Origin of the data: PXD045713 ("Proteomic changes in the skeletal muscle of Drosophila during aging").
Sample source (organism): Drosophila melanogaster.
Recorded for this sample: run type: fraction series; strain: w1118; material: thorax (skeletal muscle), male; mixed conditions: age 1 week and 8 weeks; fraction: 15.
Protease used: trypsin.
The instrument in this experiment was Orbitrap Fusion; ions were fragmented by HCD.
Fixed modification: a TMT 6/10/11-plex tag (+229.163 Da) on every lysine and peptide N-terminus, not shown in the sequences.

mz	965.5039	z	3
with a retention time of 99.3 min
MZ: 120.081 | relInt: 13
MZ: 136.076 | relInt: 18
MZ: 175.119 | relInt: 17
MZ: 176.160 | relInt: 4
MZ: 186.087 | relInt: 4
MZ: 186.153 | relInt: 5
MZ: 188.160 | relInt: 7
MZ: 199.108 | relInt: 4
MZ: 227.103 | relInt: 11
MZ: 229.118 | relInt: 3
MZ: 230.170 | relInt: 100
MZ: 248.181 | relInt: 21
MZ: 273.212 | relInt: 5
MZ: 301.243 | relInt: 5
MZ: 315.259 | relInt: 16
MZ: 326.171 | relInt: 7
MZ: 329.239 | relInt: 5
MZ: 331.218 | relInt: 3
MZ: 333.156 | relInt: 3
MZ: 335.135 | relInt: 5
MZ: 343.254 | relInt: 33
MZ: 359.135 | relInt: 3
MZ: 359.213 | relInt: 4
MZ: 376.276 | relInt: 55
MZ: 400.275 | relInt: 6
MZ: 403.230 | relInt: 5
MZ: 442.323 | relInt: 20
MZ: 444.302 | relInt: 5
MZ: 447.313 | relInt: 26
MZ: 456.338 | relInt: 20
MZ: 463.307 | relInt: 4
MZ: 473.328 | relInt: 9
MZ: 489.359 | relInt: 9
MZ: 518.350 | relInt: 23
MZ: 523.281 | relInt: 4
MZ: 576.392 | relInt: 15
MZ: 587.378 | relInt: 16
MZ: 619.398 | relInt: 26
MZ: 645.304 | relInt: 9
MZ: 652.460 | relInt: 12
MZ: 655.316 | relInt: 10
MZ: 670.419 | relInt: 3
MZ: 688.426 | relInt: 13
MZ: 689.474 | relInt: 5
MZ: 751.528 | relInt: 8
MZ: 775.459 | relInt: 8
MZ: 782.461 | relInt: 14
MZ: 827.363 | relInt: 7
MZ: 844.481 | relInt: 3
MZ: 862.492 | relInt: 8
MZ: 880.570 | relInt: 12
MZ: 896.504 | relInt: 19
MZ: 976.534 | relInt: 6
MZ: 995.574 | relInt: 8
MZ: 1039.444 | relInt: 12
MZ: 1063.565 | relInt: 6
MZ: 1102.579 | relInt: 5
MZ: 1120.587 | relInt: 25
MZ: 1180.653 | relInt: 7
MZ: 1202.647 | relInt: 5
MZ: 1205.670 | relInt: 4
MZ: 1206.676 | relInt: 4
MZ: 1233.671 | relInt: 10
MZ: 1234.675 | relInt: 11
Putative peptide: IIMTSSNSGIYGNFGQVNYTAAK (fairly high)
Mods: only the fixed ones
Explained intensity: 66%
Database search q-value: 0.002
Protein: Peroxisomal multifunctional enzyme type 2 (Mfe2, Q9VXJ0)
Protein positions: 149-171
Protein's organism: Drosophila melanogaster
Observed mass: 2893.490 Da
Order not fixed by the main ion series: Y11-F14, G15-Q16
Assigned peaks: 120.08 immonium F | 136.08 immonium Y | 186.09 int GQ | 230.17 cleaved tag | 315.26 a1 | 333.16 int FGQ | 335.14 int YGN | 343.25 b1 | 376.28 y1 | 447.31 y2 | 456.34 b2 | 518.35 y3 | 587.38 b3 | 619.40 y4 | 670.42 b4-18 | 688.43 b4 | 775.46 b5 | 782.46 y5 | 844.48 b6-18 | 862.49 b6 | 896.50 y6 | 976.53 b7 | 995.57 y7 | 1063.57 b8 | 1102.58 b9-18 | 1120.59 b9 | 1180.65 y9 | 1205.67 a10 | 1206.68 a10 M+1 | 1233.67 b10 | 1234.68 b10 M+1